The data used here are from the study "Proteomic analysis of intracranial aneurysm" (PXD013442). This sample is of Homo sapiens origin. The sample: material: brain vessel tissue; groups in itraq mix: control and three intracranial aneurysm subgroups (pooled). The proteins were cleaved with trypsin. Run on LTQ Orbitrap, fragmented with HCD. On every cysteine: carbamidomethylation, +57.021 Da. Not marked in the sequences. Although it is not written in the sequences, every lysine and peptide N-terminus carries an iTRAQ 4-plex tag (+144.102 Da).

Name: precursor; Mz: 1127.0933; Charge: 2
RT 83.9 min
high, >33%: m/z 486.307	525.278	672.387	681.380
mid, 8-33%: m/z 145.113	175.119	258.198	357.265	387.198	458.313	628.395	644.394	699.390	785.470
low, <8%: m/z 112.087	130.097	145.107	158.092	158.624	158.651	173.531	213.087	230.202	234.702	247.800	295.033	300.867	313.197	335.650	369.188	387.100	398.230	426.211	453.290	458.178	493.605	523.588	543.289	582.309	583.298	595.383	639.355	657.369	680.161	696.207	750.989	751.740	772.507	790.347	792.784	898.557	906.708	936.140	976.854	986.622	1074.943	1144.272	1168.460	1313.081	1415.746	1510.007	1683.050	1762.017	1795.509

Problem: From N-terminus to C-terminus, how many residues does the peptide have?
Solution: Residue count: 18.

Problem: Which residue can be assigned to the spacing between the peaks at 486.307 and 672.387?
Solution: Taking the difference yields 186.080, in agreement with tryptophan (W), residue mass 186.079.

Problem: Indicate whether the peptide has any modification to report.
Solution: No, nothing to report.

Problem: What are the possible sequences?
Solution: LVEWIIVQCGPDVGRPDR
Certainty: confident, 99%
Could also be: none

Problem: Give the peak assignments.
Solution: 112.087 = R-NH3 immonium, 158.092 = y1-NH3, 175.119 = y1, 213.087 = PD internal, 230.202 = a1, 258.198 = b1, 313.197 = VGR internal, 357.265 = b2, 369.188 = y3-H2O, 387.198 = y3, 426.211 = GRPD internal, 458.313 = a3, 486.307 = b3, 525.278 = PDVGR internal, 543.289 = y4, 582.309 = y5-H2O, 583.298 = y5-NH3, 644.394 = a4, 672.387 = b4, 681.380 = y6-H2O, 699.390 = y6, 785.470 = b5, 898.557 = b6

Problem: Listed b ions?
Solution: b1, b2, b3, b4, b5 and b6.